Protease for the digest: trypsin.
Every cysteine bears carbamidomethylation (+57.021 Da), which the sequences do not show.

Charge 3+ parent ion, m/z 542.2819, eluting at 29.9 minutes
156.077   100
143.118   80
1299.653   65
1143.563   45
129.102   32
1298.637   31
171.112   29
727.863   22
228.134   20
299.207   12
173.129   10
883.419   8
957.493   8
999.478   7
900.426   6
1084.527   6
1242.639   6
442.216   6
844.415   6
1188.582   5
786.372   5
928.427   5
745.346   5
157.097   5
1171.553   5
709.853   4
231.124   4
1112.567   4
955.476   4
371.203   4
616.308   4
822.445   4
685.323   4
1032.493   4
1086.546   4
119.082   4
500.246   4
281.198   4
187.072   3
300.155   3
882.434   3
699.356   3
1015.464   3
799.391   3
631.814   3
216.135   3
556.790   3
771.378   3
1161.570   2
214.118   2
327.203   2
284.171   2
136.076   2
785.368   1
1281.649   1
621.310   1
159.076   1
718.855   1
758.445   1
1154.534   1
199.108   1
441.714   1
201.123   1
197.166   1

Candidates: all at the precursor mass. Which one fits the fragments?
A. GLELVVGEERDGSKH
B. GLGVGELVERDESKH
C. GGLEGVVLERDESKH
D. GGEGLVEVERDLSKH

B, which is GLGVGELVERDESKH.

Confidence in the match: confident, 99%
Assignments:
* 156.077 = y1
* 143.118 = a2
* 129.102 = int. GV-CO
* 1298.637 = y11
* 171.112 = b2
* 727.863 = y13++
* 228.134 = b3
* 299.207 = a4
* 999.478 = y8
* 900.426 = y7
* 157.097 = int. GV
* 1112.567 = y9
* 371.203 = y3
* 500.246 = y4
* 187.072 = int. GE
* 300.155 = int. GEL
* 699.356 = y12++
* 216.135 = int. SK
* 556.790 = y9++
* 771.378 = y6
* 214.118 = int. GVG
* 327.203 = b4
* 284.171 = y2
* 621.310 = y10++
* 159.076 = int. GE-CO
* 718.855 = y13-H2O++